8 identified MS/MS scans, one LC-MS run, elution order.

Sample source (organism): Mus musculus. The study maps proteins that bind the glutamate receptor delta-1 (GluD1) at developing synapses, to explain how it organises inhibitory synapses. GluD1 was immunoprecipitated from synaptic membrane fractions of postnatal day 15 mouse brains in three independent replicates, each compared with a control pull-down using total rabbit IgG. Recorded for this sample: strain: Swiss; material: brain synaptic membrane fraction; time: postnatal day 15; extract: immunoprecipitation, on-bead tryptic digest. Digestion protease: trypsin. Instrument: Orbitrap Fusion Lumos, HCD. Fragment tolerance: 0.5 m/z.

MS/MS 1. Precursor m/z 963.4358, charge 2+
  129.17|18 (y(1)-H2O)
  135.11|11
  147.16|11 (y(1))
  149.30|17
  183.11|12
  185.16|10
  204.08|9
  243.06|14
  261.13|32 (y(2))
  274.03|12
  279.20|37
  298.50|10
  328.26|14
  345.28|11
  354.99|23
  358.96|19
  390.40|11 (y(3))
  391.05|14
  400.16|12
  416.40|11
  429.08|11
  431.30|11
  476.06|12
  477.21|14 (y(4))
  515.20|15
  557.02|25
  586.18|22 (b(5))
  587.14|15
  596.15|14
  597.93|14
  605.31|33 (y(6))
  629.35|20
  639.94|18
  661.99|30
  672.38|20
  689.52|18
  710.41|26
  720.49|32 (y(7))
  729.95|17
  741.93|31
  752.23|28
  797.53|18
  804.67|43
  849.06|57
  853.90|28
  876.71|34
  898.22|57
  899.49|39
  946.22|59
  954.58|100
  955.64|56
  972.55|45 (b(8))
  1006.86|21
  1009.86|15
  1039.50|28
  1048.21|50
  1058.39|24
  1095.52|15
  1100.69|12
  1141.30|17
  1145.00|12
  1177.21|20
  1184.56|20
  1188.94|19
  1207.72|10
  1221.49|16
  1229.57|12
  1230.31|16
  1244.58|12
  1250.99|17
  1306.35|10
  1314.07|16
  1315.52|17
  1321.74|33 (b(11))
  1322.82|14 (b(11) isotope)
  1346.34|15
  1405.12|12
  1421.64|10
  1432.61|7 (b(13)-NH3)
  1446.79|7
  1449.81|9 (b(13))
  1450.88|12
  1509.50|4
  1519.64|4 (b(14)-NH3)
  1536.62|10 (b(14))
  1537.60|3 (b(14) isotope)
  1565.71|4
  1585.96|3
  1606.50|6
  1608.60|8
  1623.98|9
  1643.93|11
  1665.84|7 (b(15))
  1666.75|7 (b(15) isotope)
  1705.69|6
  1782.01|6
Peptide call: GKERDEAWSFDGASENK
Chance of being right: 0.98

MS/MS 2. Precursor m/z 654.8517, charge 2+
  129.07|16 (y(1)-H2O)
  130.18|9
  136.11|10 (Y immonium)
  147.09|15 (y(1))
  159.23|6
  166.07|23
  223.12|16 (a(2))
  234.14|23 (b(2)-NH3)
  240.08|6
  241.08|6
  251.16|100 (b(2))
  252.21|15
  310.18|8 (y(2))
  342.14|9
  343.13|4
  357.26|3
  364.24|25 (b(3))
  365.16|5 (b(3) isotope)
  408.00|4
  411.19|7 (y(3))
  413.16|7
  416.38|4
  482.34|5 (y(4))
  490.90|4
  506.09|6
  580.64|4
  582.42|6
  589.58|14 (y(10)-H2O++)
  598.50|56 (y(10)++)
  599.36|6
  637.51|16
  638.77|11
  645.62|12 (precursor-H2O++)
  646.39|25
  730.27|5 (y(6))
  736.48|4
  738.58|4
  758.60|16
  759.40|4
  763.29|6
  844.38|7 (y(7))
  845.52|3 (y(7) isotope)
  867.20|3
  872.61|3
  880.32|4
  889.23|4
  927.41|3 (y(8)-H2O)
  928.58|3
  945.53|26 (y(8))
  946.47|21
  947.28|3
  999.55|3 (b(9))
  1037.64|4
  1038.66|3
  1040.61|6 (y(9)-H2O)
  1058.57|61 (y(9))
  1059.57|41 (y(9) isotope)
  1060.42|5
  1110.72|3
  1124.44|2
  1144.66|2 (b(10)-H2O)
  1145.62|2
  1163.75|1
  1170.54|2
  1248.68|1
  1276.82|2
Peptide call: LHLTNFTATYK
Chance of being right: 0.99

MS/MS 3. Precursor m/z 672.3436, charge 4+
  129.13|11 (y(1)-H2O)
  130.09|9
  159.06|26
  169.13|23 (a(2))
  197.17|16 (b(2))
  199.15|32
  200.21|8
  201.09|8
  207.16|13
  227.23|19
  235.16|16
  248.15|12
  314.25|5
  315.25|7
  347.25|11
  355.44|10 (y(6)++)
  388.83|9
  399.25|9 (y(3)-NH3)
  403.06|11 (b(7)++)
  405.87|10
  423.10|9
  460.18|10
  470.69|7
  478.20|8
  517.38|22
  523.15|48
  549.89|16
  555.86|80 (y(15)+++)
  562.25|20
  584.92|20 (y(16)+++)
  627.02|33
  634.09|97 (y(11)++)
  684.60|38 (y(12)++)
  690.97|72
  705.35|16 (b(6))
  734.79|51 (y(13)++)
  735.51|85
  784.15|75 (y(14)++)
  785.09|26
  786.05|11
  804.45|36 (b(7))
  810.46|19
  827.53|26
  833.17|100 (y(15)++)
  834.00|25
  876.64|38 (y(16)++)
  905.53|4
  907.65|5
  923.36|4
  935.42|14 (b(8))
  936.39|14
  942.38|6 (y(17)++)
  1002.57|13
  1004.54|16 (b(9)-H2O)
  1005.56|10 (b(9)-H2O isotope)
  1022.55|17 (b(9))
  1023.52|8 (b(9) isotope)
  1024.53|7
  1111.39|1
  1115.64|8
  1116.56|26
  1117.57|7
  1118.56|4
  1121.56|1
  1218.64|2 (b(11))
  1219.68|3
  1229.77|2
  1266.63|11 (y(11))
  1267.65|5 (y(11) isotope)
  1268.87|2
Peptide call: VPHLEEVMSPVTTPTDEDVGHRIK
Chance of being right: 0.99

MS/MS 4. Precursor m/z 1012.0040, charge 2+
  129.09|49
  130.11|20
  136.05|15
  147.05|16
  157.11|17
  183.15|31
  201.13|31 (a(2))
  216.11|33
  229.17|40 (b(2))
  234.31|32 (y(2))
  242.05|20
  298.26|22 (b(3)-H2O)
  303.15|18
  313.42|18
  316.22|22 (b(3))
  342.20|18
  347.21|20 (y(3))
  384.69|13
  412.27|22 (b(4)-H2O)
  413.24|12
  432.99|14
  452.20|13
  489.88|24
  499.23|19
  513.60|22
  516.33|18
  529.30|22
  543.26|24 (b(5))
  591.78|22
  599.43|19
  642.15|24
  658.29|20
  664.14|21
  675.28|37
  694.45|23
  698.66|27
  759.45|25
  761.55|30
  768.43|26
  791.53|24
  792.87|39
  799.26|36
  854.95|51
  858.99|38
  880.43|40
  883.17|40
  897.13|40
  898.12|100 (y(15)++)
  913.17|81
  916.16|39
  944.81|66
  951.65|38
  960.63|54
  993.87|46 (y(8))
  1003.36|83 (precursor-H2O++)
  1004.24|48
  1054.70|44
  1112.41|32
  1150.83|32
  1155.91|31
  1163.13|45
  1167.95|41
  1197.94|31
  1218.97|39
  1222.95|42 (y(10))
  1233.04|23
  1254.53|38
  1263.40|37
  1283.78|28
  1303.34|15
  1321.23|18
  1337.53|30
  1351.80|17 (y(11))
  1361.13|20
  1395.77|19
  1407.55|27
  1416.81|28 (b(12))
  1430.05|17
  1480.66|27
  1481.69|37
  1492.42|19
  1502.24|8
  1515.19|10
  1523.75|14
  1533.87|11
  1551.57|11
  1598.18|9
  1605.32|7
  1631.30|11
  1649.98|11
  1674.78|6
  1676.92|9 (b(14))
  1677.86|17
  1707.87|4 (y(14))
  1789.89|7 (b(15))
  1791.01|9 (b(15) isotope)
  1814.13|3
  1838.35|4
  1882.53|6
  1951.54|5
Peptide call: DISNLEENDETRFILSK
Chance of being right: 0.99

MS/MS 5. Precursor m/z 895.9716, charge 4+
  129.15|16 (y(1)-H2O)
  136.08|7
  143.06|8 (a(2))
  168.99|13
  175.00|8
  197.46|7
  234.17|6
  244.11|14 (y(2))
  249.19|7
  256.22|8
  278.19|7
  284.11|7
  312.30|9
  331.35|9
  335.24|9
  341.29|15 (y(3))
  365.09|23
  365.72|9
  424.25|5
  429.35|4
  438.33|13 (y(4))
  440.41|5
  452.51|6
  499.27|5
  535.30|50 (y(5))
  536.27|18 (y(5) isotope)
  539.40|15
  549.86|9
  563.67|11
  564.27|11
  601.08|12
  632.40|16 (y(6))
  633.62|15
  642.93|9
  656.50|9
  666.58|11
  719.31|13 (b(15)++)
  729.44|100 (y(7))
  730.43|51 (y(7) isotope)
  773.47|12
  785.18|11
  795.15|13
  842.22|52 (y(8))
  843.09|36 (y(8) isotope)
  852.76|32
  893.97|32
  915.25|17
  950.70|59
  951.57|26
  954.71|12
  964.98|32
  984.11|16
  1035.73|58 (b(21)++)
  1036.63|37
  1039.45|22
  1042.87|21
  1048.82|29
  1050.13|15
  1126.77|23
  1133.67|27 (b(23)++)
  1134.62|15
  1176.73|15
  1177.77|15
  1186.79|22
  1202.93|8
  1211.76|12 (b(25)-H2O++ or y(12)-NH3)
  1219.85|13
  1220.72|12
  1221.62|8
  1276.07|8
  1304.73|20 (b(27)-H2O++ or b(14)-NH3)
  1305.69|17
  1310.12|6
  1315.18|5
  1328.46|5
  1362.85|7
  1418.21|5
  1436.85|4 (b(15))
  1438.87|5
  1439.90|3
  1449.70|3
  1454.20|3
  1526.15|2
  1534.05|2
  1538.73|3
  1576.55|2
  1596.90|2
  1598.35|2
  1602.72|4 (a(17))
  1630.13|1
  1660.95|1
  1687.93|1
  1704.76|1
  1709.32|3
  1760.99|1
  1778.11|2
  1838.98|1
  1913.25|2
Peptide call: AVPSGQSQTGAVTHDPPQDPVPVSSVSLIPPPPPPK
Chance of being right: 0.90

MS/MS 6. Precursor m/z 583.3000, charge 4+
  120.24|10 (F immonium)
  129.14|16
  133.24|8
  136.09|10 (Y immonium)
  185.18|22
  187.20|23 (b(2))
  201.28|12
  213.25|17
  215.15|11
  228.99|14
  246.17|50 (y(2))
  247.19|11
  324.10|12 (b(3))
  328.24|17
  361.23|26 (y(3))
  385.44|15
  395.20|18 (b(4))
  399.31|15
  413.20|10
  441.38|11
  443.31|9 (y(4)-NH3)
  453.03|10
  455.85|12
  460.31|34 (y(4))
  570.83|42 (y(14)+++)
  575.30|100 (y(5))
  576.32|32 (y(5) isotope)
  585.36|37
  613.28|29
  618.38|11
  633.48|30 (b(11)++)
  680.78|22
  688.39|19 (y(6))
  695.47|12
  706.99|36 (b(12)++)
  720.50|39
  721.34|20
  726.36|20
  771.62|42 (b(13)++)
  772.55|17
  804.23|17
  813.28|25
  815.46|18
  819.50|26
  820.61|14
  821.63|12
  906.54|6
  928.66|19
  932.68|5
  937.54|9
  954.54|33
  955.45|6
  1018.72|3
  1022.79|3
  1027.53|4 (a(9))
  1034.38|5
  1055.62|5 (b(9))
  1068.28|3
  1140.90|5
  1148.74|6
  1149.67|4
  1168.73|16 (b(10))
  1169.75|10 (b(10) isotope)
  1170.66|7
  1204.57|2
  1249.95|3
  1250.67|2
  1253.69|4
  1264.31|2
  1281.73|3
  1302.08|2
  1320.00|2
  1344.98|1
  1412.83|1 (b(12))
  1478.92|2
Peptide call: DAHALIYRDLPFETLDVDAR
Chance of being right: 0.99

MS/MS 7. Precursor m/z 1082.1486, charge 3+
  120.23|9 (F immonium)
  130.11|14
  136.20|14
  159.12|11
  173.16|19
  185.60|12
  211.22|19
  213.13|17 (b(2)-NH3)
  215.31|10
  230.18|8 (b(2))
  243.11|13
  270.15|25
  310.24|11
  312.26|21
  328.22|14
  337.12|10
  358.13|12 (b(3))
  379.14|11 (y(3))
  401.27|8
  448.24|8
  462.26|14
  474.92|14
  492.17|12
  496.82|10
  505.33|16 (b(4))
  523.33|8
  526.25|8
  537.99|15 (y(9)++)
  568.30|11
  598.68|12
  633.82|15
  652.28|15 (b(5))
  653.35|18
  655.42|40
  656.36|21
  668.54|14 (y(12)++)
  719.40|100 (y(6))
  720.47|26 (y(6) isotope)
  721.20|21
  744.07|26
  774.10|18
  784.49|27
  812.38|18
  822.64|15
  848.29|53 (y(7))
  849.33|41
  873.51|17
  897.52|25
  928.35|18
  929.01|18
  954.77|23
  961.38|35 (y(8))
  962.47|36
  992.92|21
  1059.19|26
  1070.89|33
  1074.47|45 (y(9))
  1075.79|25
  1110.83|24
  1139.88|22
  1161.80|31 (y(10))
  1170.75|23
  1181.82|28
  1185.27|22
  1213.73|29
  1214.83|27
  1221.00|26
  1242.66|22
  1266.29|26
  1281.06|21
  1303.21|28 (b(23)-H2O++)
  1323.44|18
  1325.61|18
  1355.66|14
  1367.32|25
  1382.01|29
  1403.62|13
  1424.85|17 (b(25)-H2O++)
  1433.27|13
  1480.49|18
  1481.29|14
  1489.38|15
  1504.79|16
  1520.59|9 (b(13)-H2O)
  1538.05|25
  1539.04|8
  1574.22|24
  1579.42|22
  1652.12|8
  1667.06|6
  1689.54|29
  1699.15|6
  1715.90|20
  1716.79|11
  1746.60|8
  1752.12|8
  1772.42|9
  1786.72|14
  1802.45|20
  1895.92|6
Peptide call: TQQFFDEMADPDLLEESSSLLEPNEM[+15.9949]GR
Chance of being right: 0.99

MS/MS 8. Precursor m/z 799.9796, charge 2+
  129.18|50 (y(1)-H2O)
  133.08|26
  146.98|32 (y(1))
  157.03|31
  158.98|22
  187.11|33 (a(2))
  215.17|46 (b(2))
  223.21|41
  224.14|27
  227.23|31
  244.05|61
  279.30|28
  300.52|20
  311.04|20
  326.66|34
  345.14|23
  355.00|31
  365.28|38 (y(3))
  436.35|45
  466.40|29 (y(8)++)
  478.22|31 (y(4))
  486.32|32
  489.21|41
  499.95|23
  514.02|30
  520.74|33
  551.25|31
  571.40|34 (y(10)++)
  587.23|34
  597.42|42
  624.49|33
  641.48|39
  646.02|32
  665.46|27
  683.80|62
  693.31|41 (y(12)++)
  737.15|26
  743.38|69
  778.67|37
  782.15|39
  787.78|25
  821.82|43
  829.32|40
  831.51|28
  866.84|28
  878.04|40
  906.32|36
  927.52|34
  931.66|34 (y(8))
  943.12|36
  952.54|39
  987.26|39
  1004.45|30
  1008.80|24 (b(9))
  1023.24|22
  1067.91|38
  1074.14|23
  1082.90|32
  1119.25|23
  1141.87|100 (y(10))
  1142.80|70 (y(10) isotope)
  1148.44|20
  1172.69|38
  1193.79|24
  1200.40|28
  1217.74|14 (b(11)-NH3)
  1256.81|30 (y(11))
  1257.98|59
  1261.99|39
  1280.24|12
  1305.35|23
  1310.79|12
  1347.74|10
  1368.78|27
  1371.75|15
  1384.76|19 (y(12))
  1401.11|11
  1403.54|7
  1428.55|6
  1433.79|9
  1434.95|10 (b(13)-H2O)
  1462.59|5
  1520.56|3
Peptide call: LTQDPIQVLLIFAK
Chance of being right: 0.99